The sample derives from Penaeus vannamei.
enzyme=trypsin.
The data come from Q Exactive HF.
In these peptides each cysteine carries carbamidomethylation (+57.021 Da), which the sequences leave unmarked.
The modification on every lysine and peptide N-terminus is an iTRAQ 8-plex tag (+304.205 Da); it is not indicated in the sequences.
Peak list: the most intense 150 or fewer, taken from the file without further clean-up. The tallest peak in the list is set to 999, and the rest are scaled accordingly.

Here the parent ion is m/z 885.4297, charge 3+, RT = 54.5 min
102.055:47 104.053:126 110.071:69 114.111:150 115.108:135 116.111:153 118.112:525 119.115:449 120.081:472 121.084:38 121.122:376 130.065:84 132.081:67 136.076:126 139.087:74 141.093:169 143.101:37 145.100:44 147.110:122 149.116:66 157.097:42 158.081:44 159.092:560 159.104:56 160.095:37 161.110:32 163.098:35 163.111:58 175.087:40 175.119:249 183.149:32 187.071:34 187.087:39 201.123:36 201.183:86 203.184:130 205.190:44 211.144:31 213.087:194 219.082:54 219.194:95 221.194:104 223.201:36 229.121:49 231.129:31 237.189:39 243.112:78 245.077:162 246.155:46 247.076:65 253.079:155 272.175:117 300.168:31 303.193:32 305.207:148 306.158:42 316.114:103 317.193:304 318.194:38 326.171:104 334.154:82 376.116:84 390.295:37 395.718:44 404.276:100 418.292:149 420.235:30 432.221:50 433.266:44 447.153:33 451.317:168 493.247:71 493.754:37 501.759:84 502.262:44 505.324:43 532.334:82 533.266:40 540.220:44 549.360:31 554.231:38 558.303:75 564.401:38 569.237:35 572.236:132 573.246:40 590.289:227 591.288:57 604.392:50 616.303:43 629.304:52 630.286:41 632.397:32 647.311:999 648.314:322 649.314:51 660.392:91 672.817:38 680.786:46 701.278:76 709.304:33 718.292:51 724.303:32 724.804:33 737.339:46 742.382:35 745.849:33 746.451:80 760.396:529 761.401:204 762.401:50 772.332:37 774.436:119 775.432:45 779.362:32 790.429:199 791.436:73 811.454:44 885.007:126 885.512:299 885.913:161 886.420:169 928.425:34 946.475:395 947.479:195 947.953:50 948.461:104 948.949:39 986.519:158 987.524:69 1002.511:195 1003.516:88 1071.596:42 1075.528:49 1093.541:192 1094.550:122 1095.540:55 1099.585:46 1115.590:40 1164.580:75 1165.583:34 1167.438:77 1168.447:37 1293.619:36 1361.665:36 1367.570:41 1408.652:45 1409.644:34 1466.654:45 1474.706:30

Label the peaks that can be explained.
175.12 -> y(1) +R, 246.16 -> y(2) +A, 317.19 -> y(3) +A, 432.22 -> y(4) +D, 533.27 -> y(5) +T, 590.29 -> y(6) +G, 647.31 -> y(7) +G, 760.40 -> y(8) +I, 946.48 -> y(9) +W, 1093.54 -> y(10) +F, 1164.58 -> y(11) +A, 1293.62 -> y(12) +E, 1408.65 -> y(13) +D, 418.29 -> b(1) +I, 532.33 -> b(2) +N, 660.39 -> b(3) +Q, 774.44 -> b(4) +N, 1002.51 -> b(6) +P(ox)D, 1115.59 -> b(7) +L, 1361.67 -> b(9) +MD, 300.17 -> y(3)-NH3, 629.30 -> y(7)-H2O, 630.29 -> y(7)-NH3, 742.38 -> y(8)-H2O, 1075.53 -> y(10)-H2O, 390.30 -> a(1), 632.40 -> a(3), 746.45 -> a(4), 187.07 -> int. DA, 245.08 -> int. DE, 247.08 -> int. MD, 306.16 -> int. FW-CO, 316.11 -> int. DEA, 334.15 -> int. FW, 376.12 -> int. MDE, 447.15 -> int. MDEA, 102.06 -> imm(E), 104.05 -> imm(M), 159.09 -> imm(W), 114.11 -> reporter ion, 115.11 -> reporter ion, 116.11 -> reporter ion, 118.11 -> reporter ion, 119.12 -> reporter ion, 121.12 -> reporter ion, 160.10 -> imm(W)+i, 318.19 -> y(3)+i, 591.29 -> y(6)+i, 648.31 -> y(7)+i, 649.31 -> y(7)+2i, 761.40 -> y(8)+i, 762.40 -> y(8)+2i, 947.48 -> y(9)+i, 1003.52 -> b(6)+i, 1094.55 -> y(10)+i, 1165.58 -> y(11)+i, 1409.64 -> y(13)+i

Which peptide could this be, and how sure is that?
1. INQNP(ox)DLMDEAFWIGGTDAAR | 95%

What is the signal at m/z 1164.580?
The peak at m/z 1164.580 is assigned to y(11), which represents the last 11 residues (AFWIGGTDAAR), charge 1+.